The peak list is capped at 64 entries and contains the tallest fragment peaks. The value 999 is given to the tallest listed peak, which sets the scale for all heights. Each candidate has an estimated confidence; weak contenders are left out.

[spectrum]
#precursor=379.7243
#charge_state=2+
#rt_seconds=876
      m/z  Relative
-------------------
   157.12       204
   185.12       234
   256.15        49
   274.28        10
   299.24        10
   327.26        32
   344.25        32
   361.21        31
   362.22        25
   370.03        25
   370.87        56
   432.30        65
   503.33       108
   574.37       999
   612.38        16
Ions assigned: y6 (574.37), b2 (185.12), a2 (157.12), y5 (503.33), y4 (432.30), precursor-H2O++ (370.87), b3 (256.15), b4 (327.26), y7++ (344.25), b7 (612.38)
Peptide matches:
- ALAAGVEK (very high, 99%)
Modified residues: none; Formula: C33H59N9O11; Error: +0.8 ppm; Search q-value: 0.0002; Protein match: Large ribosomal subunit protein uL18 (rpl18, P50563); Residues: 93-100; Protein's organism: Haloferax volcanii; Measured neutral mass: 757.434 Da; Residues whose order the peaks leave open: G5-E7

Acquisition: Organism of origin: Haloferax volcanii. The sample: strain: H66; genotype: wild type; material: cells; extract: cytosolic fraction; medium: Hv-Ca medium with uracil; time: exponential phase (OD650 0.6-0.74). Digestion enzyme: trypsin. Mass spectrometer LTQ Orbitrap Velos, fragmentation CID. Fragment tolerance: 0.5 m/z.